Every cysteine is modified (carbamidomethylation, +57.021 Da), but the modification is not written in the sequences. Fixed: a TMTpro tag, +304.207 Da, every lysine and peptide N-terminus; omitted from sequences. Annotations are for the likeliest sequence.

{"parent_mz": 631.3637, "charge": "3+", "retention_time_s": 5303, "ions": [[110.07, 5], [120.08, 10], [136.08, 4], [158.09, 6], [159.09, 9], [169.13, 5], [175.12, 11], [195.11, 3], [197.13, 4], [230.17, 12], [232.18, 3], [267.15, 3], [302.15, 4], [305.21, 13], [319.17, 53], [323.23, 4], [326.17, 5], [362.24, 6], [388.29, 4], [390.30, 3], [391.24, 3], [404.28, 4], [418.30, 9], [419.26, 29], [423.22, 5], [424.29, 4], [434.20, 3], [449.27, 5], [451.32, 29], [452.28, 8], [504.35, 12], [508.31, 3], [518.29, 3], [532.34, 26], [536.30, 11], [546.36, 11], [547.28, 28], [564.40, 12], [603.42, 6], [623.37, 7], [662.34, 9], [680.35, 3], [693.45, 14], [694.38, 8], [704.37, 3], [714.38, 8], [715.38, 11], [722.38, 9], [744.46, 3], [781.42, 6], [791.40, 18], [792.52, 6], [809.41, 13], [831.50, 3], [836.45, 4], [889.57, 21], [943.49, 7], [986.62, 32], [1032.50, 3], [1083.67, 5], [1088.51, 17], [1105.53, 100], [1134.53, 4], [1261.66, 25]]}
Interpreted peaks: 451.32: y1+ +K, 564.40: y2+ +I, 693.45: y3+ +E, 792.52: y4+ +V, 889.57: y5+ +P, 986.62: y6+ +P, 1083.67: y7+ +P, 362.24: b1+ +G, 449.27: b2+ +S, 536.30: b3+ +S, 722.38: b4+ +W, 809.41: b5+ +S, 518.29: b3-H2O+, 704.37: b4-H2O+, 791.40: b5-H2O+, 508.31: a3+, 694.38: a4+, 781.42: a5+, 326.17: internal PVE, 423.22: internal PPVE, 159.09: immonium W, 305.21: cleaved tag
Peptide call: GSSWSPPPVEIK, very high, 99%
PTMs: only the fixed ones | Chemical formula: C75[13C]14H140N16[15N]4O24 | Theoretical neutral mass: 1891.0700 Da | Precursor mass error: -0.4 ppm | Intensity explained: 33% | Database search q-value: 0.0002 | Precursor neutral mass: 1891.069 Da | Order taken from the database: none
Probably co-isolated: FFDIDSGR/2 at m/z 630.83, with 175.12: y1+, 319.17: y3+, 434.20: y4+, 547.28: y5+, 714.38: b3+

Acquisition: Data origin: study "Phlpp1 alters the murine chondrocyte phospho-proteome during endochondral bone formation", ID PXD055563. Source organism: Mus musculus. Conditions of this sample: material: chondrocytes; extract: total protein (unenriched); fraction: 08. Proteins were proteolysed with trypsin. Data were collected on Orbitrap Fusion Lumos.